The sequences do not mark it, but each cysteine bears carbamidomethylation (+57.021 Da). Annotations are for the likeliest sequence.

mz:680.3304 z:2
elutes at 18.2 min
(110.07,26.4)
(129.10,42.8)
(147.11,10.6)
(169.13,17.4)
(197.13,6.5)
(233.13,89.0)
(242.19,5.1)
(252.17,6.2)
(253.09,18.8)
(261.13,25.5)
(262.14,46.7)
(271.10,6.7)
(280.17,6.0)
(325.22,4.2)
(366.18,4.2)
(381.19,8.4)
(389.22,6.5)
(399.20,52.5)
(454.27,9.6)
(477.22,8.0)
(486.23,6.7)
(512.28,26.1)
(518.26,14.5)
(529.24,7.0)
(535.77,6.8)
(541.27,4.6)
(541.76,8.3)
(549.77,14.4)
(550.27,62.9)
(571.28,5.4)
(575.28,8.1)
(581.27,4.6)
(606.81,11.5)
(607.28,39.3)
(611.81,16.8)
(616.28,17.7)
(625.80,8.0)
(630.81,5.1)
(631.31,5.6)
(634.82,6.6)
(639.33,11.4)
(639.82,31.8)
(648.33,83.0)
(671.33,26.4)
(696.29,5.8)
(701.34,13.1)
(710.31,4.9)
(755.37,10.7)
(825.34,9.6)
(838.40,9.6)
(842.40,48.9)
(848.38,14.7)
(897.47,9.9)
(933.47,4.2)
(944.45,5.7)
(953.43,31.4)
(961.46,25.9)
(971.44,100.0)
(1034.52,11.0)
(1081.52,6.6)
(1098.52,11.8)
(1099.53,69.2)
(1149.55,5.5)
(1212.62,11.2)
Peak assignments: 147.11 -> y1; 262.14 -> y2; 399.20 -> y3; 512.28 -> y4; 755.37 -> y6; 842.40 -> y7; 971.44 -> y8; 486.23 -> y8++; 1099.53 -> y9; 550.27 -> y9++; 1212.62 -> y10; 606.81 -> y10++; 261.13 -> b2; 389.22 -> b3; 518.26 -> b4; 848.38 -> b7; 961.46 -> b8; 1098.52 -> b9; 549.77 -> b9++; 607.28 -> b10++; 129.10 -> y1-H2O; 381.19 -> y3-H2O; 953.43 -> y8-H2O; 477.22 -> y8-H2O++; 1081.52 -> y9-H2O; 541.27 -> y9-H2O++; 541.76 -> y9-NH3++; 197.13 -> b2-CH4SO; 325.22 -> b3-CH4SO; 454.27 -> b4-CH4SO; 897.47 -> b8-CH4SO; 1034.52 -> b9-CH4SO; 1149.55 -> b10-CH4SO; 233.13 -> a2; 933.47 -> a8; 648.33 -> parent-CH4SO++; 671.33 -> parent-H2O++; 242.19 -> internal LK; 253.09 -> internal HD; 366.18 -> internal LHD; 110.07 -> H immonium
Suggested sequence: M(ox)LKESNELHDK
Confidence in the match: 99%
Formula: C56H94N16O21S
Mass error: -2.8 ppm
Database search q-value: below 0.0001
Organism: Prevotella intermedia
Order not shown by the fragments: N6-E7

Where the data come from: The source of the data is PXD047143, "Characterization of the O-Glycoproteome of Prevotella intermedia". Sample organism: Prevotella intermedia ATCC 25611 = DSM 20706. Recorded for this sample: strain: ATCC 25611. Enzyme: trypsin. The mass spectrometer was Orbitrap Fusion Lumos.